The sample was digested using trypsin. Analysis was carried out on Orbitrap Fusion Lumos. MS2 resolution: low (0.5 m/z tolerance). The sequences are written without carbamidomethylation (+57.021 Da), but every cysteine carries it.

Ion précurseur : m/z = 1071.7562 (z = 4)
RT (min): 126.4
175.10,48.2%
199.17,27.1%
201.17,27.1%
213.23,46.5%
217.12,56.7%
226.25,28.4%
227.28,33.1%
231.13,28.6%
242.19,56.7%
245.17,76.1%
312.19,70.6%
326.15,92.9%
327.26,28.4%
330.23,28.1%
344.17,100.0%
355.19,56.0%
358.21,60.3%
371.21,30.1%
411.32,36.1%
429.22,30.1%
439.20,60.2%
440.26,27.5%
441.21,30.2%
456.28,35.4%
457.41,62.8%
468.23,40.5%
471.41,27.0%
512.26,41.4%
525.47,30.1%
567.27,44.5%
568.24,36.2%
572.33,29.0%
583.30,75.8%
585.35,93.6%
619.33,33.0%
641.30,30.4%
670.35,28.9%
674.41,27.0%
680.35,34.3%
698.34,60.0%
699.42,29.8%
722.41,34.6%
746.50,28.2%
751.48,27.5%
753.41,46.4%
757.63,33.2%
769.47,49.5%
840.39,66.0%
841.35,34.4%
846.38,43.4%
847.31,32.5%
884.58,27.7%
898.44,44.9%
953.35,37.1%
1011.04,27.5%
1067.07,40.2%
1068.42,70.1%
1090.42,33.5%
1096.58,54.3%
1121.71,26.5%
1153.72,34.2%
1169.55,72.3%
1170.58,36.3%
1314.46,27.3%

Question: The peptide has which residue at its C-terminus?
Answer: R, that is, arginine.

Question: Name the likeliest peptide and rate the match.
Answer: ETLLQIAESTPFILTSSFNGDM(ox)DEDLYM(ox)HLSGLAAEHR, confident

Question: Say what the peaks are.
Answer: 175.10 y1, 231.13 b2, 312.19 y2, 326.15 b3-18, 344.17 b3, 441.21 y3, 457.41 b4, 512.26 y4, 583.30 y5, 585.35 b5, 619.33 y11^2+, 670.35 a6, 698.34 b6, 699.42 b6 iso1, 751.48 b7-18, 753.41 y7, 769.47 b7, 840.39 y8, 841.35 y8 iso1, 898.44 b8, 1096.58 y19^2+, 1153.72 y20^2+, 1314.46 y35^3+ or y23^2+

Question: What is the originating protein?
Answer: Uncharacterized protein (SPN3US_0230, G5DEX3), residues 110 to 147.

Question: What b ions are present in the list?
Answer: b2, b3, b4, b5, b6, b7 and b8.

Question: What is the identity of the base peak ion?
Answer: Assignment for m/z 344.17: b3, i.e. the first 3 residues (ETL), charge 1+.